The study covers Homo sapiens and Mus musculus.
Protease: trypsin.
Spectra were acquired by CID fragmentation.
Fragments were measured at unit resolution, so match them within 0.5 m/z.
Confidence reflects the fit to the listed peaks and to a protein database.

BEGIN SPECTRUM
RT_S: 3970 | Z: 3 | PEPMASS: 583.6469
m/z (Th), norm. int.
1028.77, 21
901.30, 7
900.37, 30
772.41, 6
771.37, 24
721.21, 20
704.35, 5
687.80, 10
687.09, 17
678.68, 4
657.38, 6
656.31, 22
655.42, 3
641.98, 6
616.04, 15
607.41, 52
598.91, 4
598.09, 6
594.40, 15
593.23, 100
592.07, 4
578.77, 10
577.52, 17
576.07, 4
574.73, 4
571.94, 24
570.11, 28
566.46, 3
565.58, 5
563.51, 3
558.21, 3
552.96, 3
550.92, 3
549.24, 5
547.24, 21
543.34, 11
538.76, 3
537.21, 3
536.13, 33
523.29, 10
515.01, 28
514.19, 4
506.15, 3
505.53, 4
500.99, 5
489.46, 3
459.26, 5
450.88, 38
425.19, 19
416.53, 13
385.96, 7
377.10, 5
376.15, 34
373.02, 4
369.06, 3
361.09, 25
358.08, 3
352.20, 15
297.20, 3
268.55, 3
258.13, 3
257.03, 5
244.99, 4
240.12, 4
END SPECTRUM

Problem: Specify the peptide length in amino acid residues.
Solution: Its length is 11 residues.

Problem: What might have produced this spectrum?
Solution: (tmt)-AIEIDEQQGC(cam)K(tmt) (almost certain)

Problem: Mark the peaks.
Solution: 268.55 -> y2++, 361.09 -> y4++, 376.15 -> y1, 425.19 -> y5++, 450.88 -> b6++, 515.01 -> b7++, 536.13 -> y2, 537.21 -> y2 isotope, 543.34 -> b3, 547.24 -> y7++, 577.52 -> precursor-H2O+++, 578.77 -> b8++, 593.23 -> y3, 594.40 -> y3 isotope, 607.41 -> b9++, 656.31 -> b4, 657.38 -> b4 isotope, 687.09 -> b10++, 721.21 -> y4, 771.37 -> b5, 772.41 -> b5 isotope, 900.37 -> b6, 901.30 -> b6 isotope

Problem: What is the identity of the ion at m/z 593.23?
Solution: m/z 593.23 is y3: the last 3 residues (GCK), charge 1+.

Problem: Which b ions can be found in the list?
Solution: b3, b4, b5, b6, b7, b8, b9 and b10.